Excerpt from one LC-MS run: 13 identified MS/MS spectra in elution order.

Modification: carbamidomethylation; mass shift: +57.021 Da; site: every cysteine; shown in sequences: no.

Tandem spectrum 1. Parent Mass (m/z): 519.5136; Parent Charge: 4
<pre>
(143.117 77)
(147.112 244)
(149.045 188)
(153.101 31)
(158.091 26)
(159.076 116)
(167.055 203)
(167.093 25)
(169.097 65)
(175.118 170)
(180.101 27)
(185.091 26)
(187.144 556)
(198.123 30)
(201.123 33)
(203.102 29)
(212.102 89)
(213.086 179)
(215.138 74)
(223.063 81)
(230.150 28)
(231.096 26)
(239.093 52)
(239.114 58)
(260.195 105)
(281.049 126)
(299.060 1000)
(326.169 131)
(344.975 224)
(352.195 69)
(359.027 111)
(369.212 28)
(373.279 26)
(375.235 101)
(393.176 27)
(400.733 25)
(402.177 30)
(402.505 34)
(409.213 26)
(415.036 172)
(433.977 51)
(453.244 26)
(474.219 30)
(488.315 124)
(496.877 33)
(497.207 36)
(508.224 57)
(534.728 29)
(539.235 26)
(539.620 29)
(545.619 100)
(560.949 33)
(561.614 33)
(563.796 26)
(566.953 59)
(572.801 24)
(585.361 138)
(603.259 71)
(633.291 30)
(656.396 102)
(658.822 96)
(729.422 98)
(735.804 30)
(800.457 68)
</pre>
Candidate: TIHTYHTEGAGGGHAPDIIK
Certainty: fairly confident, 90%
Calculated mass: 2074.0232 Da | Precursor mass error: +1.0 ppm | Source protein: urease (PTTT1_LOCUS42057, A0A8J9TAZ5) | Position in protein: 106-125 | Taxon: Phaeodactylum tricornutum
Peak assignments:
ion	m/z
y1	147.112
y2	260.195
y3	373.279
y3^2	187.144
y5	585.361
y6	656.396
b2	215.138
b3	352.195
b4	453.244
internal PDI	326.169
internal HTY	402.177
internal HTYH	539.235

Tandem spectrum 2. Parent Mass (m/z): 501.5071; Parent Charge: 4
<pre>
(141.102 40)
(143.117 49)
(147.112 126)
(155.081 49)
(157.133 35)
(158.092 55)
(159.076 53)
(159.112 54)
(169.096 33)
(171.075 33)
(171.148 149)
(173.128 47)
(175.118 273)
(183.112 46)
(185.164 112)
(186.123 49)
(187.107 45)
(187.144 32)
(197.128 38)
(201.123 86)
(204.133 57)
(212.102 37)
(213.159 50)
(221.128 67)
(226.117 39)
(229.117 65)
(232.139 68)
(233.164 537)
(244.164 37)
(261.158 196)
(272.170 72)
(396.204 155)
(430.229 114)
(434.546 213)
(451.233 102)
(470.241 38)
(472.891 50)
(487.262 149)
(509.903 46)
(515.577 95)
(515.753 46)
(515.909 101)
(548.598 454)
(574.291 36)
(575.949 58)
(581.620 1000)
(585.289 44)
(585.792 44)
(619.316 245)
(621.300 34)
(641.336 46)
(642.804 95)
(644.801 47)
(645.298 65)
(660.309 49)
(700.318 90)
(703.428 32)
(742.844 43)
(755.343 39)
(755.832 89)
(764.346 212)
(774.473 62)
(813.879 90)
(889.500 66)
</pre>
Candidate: FLVVQDDREGSNRPSQR
Certainty: confident, 99%
Calculated mass: 2001.9980 Da | Precursor mass error: +0.6 ppm | Source protein: CSD domain-containing protein (PHATRDRAFT_46078, B7FZZ4) | Position in protein: 407-423 | Taxon: Phaeodactylum tricornutum
Peak assignments:
ion	m/z
y1	175.118
y4	487.262
y8^2	451.233
y9^2	515.753
y10^3	396.204
y11^3	434.546
y12^3	472.891
y13^3	515.577
y14^3	548.598
y15^3	581.620
y16^3	619.316
b2	261.158
y1-NH3	158.092
y10-NH3^2	585.289
y11-NH3^2	642.804
y12-NH3^2	700.318
y13-NH3^2	764.346
y14-NH3^2	813.879
a2	233.164
internal LV-CO	185.164
internal LV	213.159
y13^3+i	515.909
y10-NH3^2+i	585.792

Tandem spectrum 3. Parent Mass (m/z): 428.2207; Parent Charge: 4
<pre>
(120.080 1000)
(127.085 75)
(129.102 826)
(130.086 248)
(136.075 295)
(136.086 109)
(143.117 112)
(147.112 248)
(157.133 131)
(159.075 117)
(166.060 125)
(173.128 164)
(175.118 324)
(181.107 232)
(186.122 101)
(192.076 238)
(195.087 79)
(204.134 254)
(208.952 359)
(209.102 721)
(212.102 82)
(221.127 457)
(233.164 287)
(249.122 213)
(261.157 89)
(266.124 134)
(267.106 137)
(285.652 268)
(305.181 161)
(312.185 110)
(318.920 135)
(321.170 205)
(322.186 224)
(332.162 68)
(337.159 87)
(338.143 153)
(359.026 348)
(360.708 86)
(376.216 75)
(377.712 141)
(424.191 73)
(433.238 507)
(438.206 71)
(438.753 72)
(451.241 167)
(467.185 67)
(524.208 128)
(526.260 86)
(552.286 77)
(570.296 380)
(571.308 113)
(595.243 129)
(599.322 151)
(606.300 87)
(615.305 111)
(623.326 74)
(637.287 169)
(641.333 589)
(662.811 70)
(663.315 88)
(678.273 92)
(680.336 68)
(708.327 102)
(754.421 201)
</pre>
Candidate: IAHEEGATFIAHGATGK
Certainty: confident, 99%
Calculated mass: 1708.8533 Da | Precursor mass error: +0.2 ppm | Source protein: Argininosuccinate synthase (PTTT1_LOCUS7083, A0A8J9SPG7) | Position in protein: 107-123 | Taxon: Phaeodactylum tricornutum
Peak assignments:
ion	m/z
y1	147.112
y2	204.134
y3	305.181
y4	376.216
y5	433.238
y6	570.296
y6^2	285.652
y7	641.333
y7^2	321.170
y8	754.421
y8^2	377.712
y9^2	451.241
b3	322.186
b6	637.287
b7	708.327
y1-H2O	129.102
y1-NH3	130.086
y2-H2O	186.122
y6-H2O	552.286
y7-H2O	623.326
b10-H2O^2	526.260
a2	157.133
a7	680.336
internal TG	159.075
internal AH-CO	181.107
internal HG	195.087
internal AH	209.102
internal TF-CO	221.127
internal FI-CO	233.164
internal TF	249.122
internal FI	261.157
internal AHG	266.124
internal HE	267.106
internal AHGA	337.159
internal AHE	338.143
internal AHEE	467.185
immonium F	120.080

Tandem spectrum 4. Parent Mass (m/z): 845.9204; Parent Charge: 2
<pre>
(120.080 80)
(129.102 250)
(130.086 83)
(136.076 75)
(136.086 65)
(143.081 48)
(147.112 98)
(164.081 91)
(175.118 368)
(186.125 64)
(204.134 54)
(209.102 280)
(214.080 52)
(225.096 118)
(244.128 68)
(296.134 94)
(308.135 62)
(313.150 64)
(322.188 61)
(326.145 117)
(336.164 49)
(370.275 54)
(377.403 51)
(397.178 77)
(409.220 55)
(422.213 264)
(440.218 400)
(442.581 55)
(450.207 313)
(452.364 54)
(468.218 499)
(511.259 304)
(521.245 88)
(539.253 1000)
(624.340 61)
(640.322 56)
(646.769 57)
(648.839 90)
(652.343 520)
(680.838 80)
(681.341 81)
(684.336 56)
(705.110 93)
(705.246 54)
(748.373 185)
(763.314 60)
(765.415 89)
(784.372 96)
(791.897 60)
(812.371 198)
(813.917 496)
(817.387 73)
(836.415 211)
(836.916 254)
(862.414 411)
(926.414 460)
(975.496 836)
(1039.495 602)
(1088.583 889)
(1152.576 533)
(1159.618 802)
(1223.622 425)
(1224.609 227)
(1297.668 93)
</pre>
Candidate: AATSHAILNANYM[Oxidation]AAR
Certainty: confident, 99%
Calculated mass: 1689.8257 Da | Precursor mass error: +0.3 ppm | Source protein: Glycine cleavage system P protein (GDCP, B7G5Z8) | Position in protein: 816-831 | Taxon: Phaeodactylum tricornutum
Peak assignments:
ion	m/z
y1	175.118
y7	812.371
y8	926.414
y9	1039.495
y10	1152.576
y11	1223.622
y12^2	680.838
b2	143.081
b3	244.128
b5	468.218
b6	539.253
b7	652.343
b8	765.415
y7-CH4SO	748.373
y8-CH4SO	862.414
y9-CH4SO	975.496
y10-CH4SO	1088.583
y11-CH4SO	1159.618
y12-CH4SO^2	648.839
b4-H2O	313.150
b5-H2O	450.207
b6-H2O	521.245
a6	511.259
a7	624.340
precursor-CH4SO^2	813.917
precursor-H2O^2	836.916
internal HA	209.102
internal SH	225.096
internal SHA	296.134
internal TSH-H2O	308.135
internal HAI	322.188
internal TSH	326.145
internal SHAI	409.220
immonium Y	136.076
y12^2+i	681.341

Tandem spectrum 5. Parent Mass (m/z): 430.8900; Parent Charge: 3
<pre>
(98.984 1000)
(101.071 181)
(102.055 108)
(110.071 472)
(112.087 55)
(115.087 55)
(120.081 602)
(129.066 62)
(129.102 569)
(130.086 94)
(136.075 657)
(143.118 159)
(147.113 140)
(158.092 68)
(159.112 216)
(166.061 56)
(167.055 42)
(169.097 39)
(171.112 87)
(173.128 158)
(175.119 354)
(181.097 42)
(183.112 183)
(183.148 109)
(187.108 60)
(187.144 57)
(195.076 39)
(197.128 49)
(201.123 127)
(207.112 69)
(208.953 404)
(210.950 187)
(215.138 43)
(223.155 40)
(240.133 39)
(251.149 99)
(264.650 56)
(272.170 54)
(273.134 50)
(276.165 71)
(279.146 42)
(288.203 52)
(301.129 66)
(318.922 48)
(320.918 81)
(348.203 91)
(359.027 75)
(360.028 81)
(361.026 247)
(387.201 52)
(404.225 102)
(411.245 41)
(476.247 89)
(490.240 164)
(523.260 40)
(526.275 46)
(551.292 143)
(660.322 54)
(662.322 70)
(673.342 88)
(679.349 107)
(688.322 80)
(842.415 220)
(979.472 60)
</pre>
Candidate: TPIHYQFQTR
Certainty: confident, 99%
Calculated mass: 1289.6517 Da | Precursor mass error: -2.7 ppm | Source protein: Uncharacterized protein (PHATRDRAFT_45423, B7FXM6) | Position in protein: 126-135 | Taxon: Phaeodactylum tricornutum
Peak assignments:
ion	m/z
y1	175.119
y2	276.165
y3	404.225
y4	551.292
y5	679.349
y6	842.415
y7	979.472
y7^2	490.240
y1-NH3	158.092
y3-NH3	387.201
y5-NH3	662.322
b2-H2O	181.097
a2	171.112
internal PIH	348.203
immonium Q	101.071
immonium H	110.071
immonium R-NH3	112.087
immonium F	120.081
immonium Y	136.075

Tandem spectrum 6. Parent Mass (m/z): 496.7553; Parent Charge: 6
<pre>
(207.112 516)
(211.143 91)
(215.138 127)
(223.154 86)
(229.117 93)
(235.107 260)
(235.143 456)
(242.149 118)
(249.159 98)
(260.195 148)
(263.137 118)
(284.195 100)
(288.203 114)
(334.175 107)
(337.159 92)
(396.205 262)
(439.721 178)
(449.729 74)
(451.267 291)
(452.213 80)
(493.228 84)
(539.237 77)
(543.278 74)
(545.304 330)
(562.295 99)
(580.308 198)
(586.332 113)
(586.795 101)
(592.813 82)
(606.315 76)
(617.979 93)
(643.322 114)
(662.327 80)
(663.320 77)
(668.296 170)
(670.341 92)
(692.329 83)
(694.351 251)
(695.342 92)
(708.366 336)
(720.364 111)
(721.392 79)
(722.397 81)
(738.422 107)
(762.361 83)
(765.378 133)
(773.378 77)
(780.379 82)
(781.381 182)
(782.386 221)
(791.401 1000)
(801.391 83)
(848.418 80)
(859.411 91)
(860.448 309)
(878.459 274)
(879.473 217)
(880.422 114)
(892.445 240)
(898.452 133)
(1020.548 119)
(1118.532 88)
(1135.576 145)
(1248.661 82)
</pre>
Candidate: VAYVAQHAFHHIESHLDKTPNEYIR
Certainty: confident, 99%
Calculated mass: 2974.4838 Da | Precursor mass error: +1.4 ppm | Source protein: ABC transporter domain-containing protein (PHATRDRAFT_27838, B7G0T6) | Position in protein: 721-745 | Taxon: Phaeodactylum tricornutum
Peak assignments:
ion	m/z
y2	288.203
y3	451.267
y4	580.308
y5	694.351
y6	791.401
y6^2	396.205
y7	892.445
y8	1020.548
y9	1135.576
y10	1248.661
y13^2	801.391
y15^3	617.979
y21^3	848.418
b3	334.175
b18^3	695.342
y4-H2O	562.295
y9-NH3	1118.532
internal AQH	337.159
internal HAFH	493.228

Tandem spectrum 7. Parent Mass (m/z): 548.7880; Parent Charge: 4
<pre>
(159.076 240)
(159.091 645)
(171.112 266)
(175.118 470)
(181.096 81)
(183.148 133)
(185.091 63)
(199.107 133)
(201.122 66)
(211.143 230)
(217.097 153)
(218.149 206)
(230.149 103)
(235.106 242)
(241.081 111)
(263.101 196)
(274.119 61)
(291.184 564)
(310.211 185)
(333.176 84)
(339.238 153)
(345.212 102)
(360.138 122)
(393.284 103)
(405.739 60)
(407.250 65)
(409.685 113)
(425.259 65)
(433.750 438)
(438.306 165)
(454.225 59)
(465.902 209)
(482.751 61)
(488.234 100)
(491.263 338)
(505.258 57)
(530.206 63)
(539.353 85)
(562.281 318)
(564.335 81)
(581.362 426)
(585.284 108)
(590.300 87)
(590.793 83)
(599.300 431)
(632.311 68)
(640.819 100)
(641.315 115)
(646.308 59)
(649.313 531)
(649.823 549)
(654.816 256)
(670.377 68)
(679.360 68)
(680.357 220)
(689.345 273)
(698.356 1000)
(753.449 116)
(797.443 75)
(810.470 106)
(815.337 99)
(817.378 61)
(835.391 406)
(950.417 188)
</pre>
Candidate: [Acetyl]-SETKPLVPTTDDAVDHLRR
Certainty: confident, 99%
Calculated mass: 2191.1233 Da | Precursor mass error: -0.2 ppm | Source protein: Uncharacterized protein (PTTT1_LOCUS27107, A0A8J9X4R0) | Position in protein: 2-20 | Taxon: Phaeodactylum tricornutum
Peak assignments:
ion	m/z
y1	175.118
y4	581.362
y4^2	291.184
y7^2	433.750
y8^2	491.263
y10^2	599.300
y11^2	649.823
y12^2	698.356
y12^3	465.902
b3	360.138
b4	488.234
b5	585.284
b7	797.443
y4-NH3	564.335
y5-NH3	679.360
y8-NH3^2	482.751
y10-H2O^2	590.300
y10-NH3^2	590.793
y11-H2O^2	640.819
y11-NH3^2	641.315
y12-H2O^2	689.345
b2-H2O	241.081
b6-H2O	680.357
b12-H2O^2	654.816
internal AV	171.112
internal PT-H2O	181.096
internal PL-CO	183.148
internal PT	199.107
internal PL	211.143
internal TK	230.149
internal PLV	310.211
internal KPL	339.238
internal HLR	407.250
internal KPLV	438.306
internal PTTDD	530.206
Probably co-isolated: FDWSGTADAK/2 at m/z 549.25, with y2 218.149, b2 263.101, y3 333.176, y5 505.258, y6 562.281, y7 649.313, y8 835.391, y9 950.417

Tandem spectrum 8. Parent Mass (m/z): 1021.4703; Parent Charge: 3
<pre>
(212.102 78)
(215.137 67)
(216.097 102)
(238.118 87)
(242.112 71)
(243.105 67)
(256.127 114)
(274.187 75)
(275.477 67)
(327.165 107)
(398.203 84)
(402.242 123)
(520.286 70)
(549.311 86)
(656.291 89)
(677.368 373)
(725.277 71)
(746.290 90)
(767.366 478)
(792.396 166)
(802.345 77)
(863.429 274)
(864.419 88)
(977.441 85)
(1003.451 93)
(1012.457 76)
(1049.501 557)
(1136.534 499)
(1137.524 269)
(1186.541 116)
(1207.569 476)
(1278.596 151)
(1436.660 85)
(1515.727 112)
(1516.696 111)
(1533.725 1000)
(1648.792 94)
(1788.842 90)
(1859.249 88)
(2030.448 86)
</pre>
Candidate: NATSDGAELQAQNTQPGTAASGEADQFGAVR
Certainty: fairly confident, 90%
Calculated mass: 3061.3973 Da | Precursor mass error: -2.7 ppm | Source protein: UTP-monosaccharide-1-phosphate uridylyltransferase (PHATRDRAFT_54493, B7FZ25) | Position in protein: 432-462 | Taxon: Phaeodactylum tricornutum
Peak assignments:
ion	m/z
y2	274.187
y4	402.242
y5	549.311
y6	677.368
y7	792.396
y8	863.429
y10	1049.501
y11	1136.534
y12	1207.569
y13	1278.596
y15	1436.660
y16	1533.725
y16^2	767.366
b8	746.290
b12	1186.541
y16-H2O	1515.727
y16-NH3	1516.696
internal NT	216.097
internal PGT-H2O	238.118
internal QN	243.105
internal PGT	256.127
internal TQP	327.165
internal PGTAA	398.203

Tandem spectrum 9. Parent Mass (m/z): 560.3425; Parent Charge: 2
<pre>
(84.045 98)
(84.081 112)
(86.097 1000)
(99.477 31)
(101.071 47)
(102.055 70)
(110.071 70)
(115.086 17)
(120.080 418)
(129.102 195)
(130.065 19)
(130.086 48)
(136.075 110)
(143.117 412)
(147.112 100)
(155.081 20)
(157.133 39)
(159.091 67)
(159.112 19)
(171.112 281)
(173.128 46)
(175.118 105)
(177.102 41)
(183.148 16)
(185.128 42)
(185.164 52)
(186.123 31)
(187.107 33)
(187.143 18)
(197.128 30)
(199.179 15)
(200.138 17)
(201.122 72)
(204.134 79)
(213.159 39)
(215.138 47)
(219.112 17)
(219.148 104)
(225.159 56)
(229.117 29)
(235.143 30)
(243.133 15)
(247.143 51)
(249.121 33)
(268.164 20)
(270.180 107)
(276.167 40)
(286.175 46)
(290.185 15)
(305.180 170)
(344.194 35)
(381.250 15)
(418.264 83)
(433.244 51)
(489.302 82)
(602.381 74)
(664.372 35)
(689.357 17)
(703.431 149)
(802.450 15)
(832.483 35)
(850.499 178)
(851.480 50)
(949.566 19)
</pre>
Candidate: GLVFTLALTGK
Certainty: confident, 99%
Calculated mass: 1118.6699 Da | Precursor mass error: +0.4 ppm | Source protein: Cation/H+ exchanger transmembrane domain-containing protein (PHATRDRAFT_50516, B7GEC5) | Position in protein: 338-348 | Taxon: Phaeodactylum tricornutum
Peak assignments:
ion	m/z
y1	147.112
y2	204.134
y3	305.180
y4	418.264
y5	489.302
y6	602.381
y7	703.431
y8	850.499
y9	949.566
b2	171.112
b3	270.180
y1-H2O	129.102
y1-NH3	130.086
y2-H2O	186.123
y2-NH3	187.107
y8-H2O	832.483
a2	143.117
internal LA-CO	157.133
internal LA	185.128
internal LV-CO	185.164
internal TL-CO	187.143
internal TL-H2O	197.128
internal LV	213.159
internal TL	215.138
internal VF-CO	219.148
internal VF	247.143
internal FT	249.121
internal TLA-H2O	268.164
internal TLA	286.175
internal FTLA	433.244
immonium K-NH3	84.081
immonium L/I	86.097
immonium F	120.080

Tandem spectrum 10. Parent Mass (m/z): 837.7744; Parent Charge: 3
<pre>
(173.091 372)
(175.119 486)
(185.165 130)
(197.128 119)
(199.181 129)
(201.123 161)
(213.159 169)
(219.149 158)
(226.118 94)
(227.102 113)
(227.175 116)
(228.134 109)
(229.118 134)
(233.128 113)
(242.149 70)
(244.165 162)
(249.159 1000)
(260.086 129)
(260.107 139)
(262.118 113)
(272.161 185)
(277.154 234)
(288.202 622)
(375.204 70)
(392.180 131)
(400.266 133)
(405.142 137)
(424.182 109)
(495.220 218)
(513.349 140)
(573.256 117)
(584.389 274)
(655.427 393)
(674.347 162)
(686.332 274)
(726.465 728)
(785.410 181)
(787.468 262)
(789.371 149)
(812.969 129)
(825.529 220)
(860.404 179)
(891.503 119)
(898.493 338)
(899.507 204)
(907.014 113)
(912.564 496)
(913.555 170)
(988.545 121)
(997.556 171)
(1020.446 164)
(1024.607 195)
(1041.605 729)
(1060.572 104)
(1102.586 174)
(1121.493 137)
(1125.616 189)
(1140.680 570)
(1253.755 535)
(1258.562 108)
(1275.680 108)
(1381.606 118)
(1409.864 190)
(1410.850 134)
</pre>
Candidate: YLDGSYSTGGTGVLVESVAAALRPK
Certainty: confident, 99%
Calculated mass: 2510.3017 Da | Precursor mass error: -0.1 ppm | Source protein: Amino acid transporter transmembrane domain-containing protein (PTTT1_LOCUS34705, A0A8J9SDD1) | Position in protein: 105-129 | Taxon: Phaeodactylum tricornutum
Peak assignments:
ion	m/z
y2	244.165
y3	400.266
y4	513.349
y5	584.389
y6	655.427
y7	726.465
y8	825.529
y9	912.564
y10	1041.605
y11	1140.680
y12	1253.755
y14	1409.864
y17^2	812.969
y19^2	907.014
y20^2	988.545
y22^2	1060.572
b2	277.154
b3	392.180
b13	1258.562
y19-NH3^2	898.493
a2	249.159
internal VL-CO	185.165
internal LD-CO	201.123
internal VL	213.159
internal LD	229.118
internal VAA	242.149
internal DGS	260.086

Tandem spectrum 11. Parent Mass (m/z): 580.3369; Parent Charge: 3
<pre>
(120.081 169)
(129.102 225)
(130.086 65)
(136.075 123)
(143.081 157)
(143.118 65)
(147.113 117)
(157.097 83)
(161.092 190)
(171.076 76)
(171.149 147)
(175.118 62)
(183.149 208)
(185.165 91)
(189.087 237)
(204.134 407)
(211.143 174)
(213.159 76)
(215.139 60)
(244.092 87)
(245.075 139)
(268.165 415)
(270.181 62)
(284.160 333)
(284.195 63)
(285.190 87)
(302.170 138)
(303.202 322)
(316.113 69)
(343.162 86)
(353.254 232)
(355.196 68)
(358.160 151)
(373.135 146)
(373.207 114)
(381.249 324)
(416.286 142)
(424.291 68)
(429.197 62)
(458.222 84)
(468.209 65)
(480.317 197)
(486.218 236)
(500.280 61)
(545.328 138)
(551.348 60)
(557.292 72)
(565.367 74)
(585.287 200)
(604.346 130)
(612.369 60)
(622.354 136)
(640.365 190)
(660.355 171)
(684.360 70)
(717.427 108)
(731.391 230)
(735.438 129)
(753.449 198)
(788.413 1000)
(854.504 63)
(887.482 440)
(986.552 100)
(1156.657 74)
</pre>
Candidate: STLAPLGLVVGADELVGK
Certainty: confident, 99%
Calculated mass: 1737.9877 Da | Precursor mass error: +0.7 ppm | Source protein: Calcineurin-like phosphoesterase domain-containing protein (PHATRDRAFT_48680, B7G833) | Position in protein: 433-450 | Taxon: Phaeodactylum tricornutum
Peak assignments:
ion	m/z
y1	147.113
y2	204.134
y3	303.202
y4	416.286
y5	545.328
y6	660.355
y7	731.391
y8	788.413
y9	887.482
y10	986.552
y12	1156.657
b2	189.087
b3	302.170
b4	373.207
b7	640.365
b8	753.449
y1-H2O	129.102
y1-NH3	130.086
y3-H2O	285.190
b2-H2O	171.076
b3-H2O	284.160
b4-H2O	355.196
b7-H2O	622.354
b8-H2O	735.438
a2	161.092
a7	612.369
internal VG	157.097
internal PL-CO	183.149
internal LV-CO	185.165
internal PL	211.143
internal LV	213.159
internal TL	215.139
internal GAD	244.092
internal DE	245.075
internal PLG	268.165
internal GLV	270.181
internal LGL	284.195
internal ADE	316.113
internal VGAD	343.162
internal DEL	358.160
internal GADE	373.135
internal PLGL	381.249
internal ADEL	429.197
internal PLGLV	480.317

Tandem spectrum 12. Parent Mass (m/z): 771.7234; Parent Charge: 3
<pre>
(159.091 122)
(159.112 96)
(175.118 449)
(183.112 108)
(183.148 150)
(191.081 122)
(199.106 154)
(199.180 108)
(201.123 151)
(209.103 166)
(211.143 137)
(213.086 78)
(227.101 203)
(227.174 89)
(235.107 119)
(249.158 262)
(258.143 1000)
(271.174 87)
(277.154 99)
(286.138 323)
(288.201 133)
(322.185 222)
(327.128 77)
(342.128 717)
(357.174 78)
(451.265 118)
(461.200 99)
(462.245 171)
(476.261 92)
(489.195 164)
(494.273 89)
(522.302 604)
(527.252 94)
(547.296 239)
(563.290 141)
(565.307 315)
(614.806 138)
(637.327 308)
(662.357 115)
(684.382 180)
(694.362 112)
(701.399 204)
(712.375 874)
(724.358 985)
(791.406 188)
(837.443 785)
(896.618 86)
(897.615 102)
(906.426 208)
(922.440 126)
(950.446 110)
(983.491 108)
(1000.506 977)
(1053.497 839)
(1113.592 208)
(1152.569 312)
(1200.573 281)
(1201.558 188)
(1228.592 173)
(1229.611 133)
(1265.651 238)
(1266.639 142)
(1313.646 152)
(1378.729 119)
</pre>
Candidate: AHLATAFPEDFLYLSDAYIR
Certainty: confident, 99%
Calculated mass: 2312.1477 Da | Precursor mass error: +0.3 ppm | Source protein: CRAL-TRIO domain-containing protein (PTTT1_LOCUS11719, A0A8J9X0J1) | Position in protein: 40-59 | Taxon: Phaeodactylum tricornutum
Peak assignments:
ion	m/z
y1	175.118
y2	288.201
y3	451.265
y4	522.302
y5	637.327
y6	724.358
y7	837.443
y8	1000.506
y9	1113.592
b2	209.103
b3	322.185
b5	494.273
b6	565.307
b7	712.375
b10	1053.497
b10^2	527.252
b11	1200.573
b12	1313.646
y2-NH3	271.174
b5-H2O	476.261
b6-H2O	547.296
b7-H2O	694.362
a7	684.382
internal LS-H2O	183.112
internal PE-CO	199.106
internal LS	201.123
internal PE	227.101
internal AY	235.107
internal LY-CO	249.158
internal LY	277.154
internal PED	342.128
internal FPED	489.195

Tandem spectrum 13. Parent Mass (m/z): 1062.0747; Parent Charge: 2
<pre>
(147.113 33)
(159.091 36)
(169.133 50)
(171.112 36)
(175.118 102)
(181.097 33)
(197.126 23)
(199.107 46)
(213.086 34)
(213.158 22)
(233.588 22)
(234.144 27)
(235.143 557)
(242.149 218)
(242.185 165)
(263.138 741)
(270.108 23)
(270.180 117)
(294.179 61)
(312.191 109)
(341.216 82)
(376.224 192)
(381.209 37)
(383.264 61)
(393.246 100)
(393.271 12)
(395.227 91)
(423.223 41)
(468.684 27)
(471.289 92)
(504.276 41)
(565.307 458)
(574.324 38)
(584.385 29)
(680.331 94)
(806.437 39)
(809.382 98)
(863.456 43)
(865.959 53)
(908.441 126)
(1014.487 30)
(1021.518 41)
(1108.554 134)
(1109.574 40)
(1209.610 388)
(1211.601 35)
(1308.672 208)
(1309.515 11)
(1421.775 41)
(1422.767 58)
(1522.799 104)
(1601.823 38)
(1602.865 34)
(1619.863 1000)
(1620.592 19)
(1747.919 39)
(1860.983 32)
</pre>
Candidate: YVLQPTLVTSLVEDGVYAR
Certainty: confident, 99%
Calculated mass: 2122.1310 Da | Precursor mass error: +1.8 ppm | Source protein: RCC1-like domain-containing protein (PTTT1_LOCUS22783, A0A8J9T5N1) | Position in protein: 149-167 | Taxon: Phaeodactylum tricornutum
Peak assignments:
ion	m/z
y1	175.118
y5	565.307
y6	680.331
y7	809.382
y8	908.441
y9	1021.518
y10	1108.554
y11	1209.610
y12	1308.672
y13	1421.775
y14	1522.799
y15	1619.863
y16	1747.919
y17	1860.983
b2	263.138
b3	376.224
b4	504.276
y15-H2O	1601.823
y15-NH3	1602.865
y16-NH3^2	865.959
a2	235.143
internal PT-CO	171.112
internal PT-H2O	181.097
internal PT	199.107
internal VL	213.158
internal LQ	242.149
internal PTL-H2O	294.179
internal PTL	312.191
internal VLQ	341.216
y13+i	1422.767

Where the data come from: Taxon: Phaeodactylum tricornutum. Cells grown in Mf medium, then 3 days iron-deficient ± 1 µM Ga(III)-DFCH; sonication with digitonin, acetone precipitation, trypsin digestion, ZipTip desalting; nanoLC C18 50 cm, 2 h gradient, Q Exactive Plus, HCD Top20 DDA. Recorded for this sample: material: cells. The digesting enzyme was trypsin. Instrument used: Q Exactive Plus.